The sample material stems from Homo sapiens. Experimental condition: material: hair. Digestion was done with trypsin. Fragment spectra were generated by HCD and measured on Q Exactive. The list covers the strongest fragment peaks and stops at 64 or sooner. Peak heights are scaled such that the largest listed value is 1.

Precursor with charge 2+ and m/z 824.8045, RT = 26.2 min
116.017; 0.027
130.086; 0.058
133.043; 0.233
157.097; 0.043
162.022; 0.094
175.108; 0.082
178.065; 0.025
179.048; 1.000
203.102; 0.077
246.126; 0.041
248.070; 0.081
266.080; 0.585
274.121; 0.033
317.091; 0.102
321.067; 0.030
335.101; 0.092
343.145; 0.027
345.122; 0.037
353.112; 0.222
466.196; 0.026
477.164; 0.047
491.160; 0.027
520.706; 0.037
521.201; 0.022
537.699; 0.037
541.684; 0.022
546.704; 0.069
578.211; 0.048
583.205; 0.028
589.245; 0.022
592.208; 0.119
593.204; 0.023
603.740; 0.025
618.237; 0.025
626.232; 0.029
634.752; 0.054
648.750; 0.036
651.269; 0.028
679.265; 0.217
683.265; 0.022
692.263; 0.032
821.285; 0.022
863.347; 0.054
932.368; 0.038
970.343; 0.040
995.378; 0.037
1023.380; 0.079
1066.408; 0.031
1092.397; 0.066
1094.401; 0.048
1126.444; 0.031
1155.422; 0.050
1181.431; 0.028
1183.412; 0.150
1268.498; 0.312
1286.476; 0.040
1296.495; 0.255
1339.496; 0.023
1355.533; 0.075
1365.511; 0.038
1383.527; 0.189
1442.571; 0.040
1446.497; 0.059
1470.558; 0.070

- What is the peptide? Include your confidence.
  TTC(+57.02)C(+57.02)RPSC(+57.02)C(+57.02)ISSC(+57.02)
Confidence in the match: 0.99

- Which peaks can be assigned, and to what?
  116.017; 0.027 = ?
130.086; 0.058 = ?
133.043; 0.233 = immonium C(cam)
157.097; 0.043 = ?
162.022; 0.094 = ?
175.108; 0.082 = a(2)
178.065; 0.025 = ?
179.048; 1.000 = y(1)
203.102; 0.077 = b(2)
246.126; 0.041 = internal-C(+57.02)I-CO
248.070; 0.081 = y(2)-H2O
266.080; 0.585 = y(2)
274.121; 0.033 = internal-C(+57.02)I
317.091; 0.102 = ?
321.067; 0.030 = internal-C(+57.02)C(+57.02)
335.101; 0.092 = y(3)-H2O
343.145; 0.027 = ?
345.122; 0.037 = b(3)-H2O
353.112; 0.222 = y(3)
466.196; 0.026 = y(4)
477.164; 0.047 = ?
491.160; 0.027 = ?
520.706; 0.037 = ?
521.201; 0.022 = ?
537.699; 0.037 = ?
541.684; 0.022 = ?
546.704; 0.069 = ?
578.211; 0.048 = ?
583.205; 0.028 = b(9)-H2O^2+
589.245; 0.022 = ?
592.208; 0.119 = b(9)^2+
593.204; 0.023 = ?
603.740; 0.025 = ?
618.237; 0.025 = internal-PSC(+57.02)C(+57.02)I
626.232; 0.029 = y(5)
634.752; 0.054 = ?
648.750; 0.036 = b(10)^2+
651.269; 0.028 = a(5)
679.265; 0.217 = b(5)
683.265; 0.022 = b(11)-H2O^2+
692.263; 0.032 = b(11)^2+
821.285; 0.022 = ?
863.347; 0.054 = b(7)
932.368; 0.038 = ?
970.343; 0.040 = y(8)
995.378; 0.037 = a(8)
1023.380; 0.079 = b(8)
1066.408; 0.031 = ?
1092.397; 0.066 = ?
1094.401; 0.048 = ?
1126.444; 0.031 = y(9)
1155.422; 0.050 = a(9)
1181.431; 0.028 = ?
1183.412; 0.150 = b(9)
1268.498; 0.312 = a(10)
1286.476; 0.040 = y(10)
1296.495; 0.255 = b(10)
1339.496; 0.023 = ?
1355.533; 0.075 = a(11)
1365.511; 0.038 = b(11)-H2O
1383.527; 0.189 = b(11)
1442.571; 0.040 = a(12)
1446.497; 0.059 = y(11)
1470.558; 0.070 = b(12)

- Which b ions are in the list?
  b2, b5, b7, b8, b9, b10, b11 and b12.

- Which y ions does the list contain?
  y1, y2, y3, y4, y5, y8, y9, y10 and y11.